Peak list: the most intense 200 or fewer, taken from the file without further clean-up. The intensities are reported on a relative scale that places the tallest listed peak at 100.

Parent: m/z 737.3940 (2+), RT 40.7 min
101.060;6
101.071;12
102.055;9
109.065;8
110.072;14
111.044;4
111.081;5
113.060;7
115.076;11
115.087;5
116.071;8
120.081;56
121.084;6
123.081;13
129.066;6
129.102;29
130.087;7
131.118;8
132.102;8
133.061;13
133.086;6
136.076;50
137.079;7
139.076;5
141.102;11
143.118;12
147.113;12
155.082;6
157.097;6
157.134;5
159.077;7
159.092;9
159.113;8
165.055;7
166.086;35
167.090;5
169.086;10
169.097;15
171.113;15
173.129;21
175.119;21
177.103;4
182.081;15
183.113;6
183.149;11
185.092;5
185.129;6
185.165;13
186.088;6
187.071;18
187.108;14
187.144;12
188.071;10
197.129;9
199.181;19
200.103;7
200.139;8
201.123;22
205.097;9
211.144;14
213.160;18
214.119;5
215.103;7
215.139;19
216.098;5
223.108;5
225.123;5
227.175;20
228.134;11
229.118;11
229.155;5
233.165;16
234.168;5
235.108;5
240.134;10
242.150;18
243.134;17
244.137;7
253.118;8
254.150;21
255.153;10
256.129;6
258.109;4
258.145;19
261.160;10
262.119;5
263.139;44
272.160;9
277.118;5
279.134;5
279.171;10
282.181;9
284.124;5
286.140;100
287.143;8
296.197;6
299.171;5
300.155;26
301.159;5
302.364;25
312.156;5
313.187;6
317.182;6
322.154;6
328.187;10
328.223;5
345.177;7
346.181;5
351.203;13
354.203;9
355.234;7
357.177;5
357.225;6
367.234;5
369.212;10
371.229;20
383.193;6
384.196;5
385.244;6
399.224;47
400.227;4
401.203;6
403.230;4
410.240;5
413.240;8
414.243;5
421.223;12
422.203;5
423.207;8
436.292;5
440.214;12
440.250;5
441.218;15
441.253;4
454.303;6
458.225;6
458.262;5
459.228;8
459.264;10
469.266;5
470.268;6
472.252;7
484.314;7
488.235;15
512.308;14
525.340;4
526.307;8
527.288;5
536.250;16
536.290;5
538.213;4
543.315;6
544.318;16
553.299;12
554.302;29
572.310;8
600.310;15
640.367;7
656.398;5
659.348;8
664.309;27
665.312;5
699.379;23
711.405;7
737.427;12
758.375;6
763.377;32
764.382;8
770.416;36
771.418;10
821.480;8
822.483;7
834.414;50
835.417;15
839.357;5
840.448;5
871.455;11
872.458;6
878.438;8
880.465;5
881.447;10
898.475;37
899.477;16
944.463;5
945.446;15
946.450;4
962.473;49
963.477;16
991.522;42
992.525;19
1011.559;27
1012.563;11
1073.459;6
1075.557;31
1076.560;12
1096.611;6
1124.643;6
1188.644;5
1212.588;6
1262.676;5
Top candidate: ADVLLQAVQDVM(ox)R
Est. probability: 99%
Formula: C62H108N18O21S
Precursor mass error: +5.2 ppm
Cleavages seen: 11 of 12
From protein: UDP-N-acetylglucosamine--N-acetylmuramyl-(pentapeptide) pyrophosphoryl-undecaprenol N-acetylglucosamine transferase (murG, Q5ZXC4)
Species: Legionella pneumophila
Residues whose order the peaks leave open: A1-D2
Peak identities: imm Q at 101.071, a2 at 159.077, y1 at 175.119, b2 at 187.071, a3 at 258.145, b3 at 286.140, b3 isotope at 287.143, internal-QAV at 299.171, internal-LQA at 313.187, y2 at 322.154, internal-DVL at 328.187, internal-LLQ at 355.234, y3-64 at 357.225, a4 at 371.229, b4 at 399.224, b4 isotope at 400.227, y3 at 421.223, internal-VLLQ at 454.303, y4-64 at 472.252, a5 at 484.314, b5 at 512.308, y4 at 536.250, y5-64 at 600.310, b6 at 640.367, y5 at 664.309, y5 isotope at 665.312, y6-64 at 699.379, b7 at 711.405, y6 at 763.377, y6 isotope at 764.382, y7-64 at 770.416, y7-64 isotope at 771.418, y7 at 834.414, y7 isotope at 835.417, y8-64 at 898.475, y8-64 isotope at 899.477, y8-18 at 944.463, y8-17 at 945.446, y8-17 isotope at 946.450, y8 at 962.473, y8 isotope at 963.477, y9-64 at 1011.559, y9-64 isotope at 1012.563, y9 at 1075.557, y9 isotope at 1076.560, y10-64 at 1124.643, y10 at 1188.644

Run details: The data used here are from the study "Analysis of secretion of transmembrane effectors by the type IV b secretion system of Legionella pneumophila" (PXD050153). Organism: Legionella pneumophila. The digest was prepared with trypsin. Measured on Q Exactive (HCD).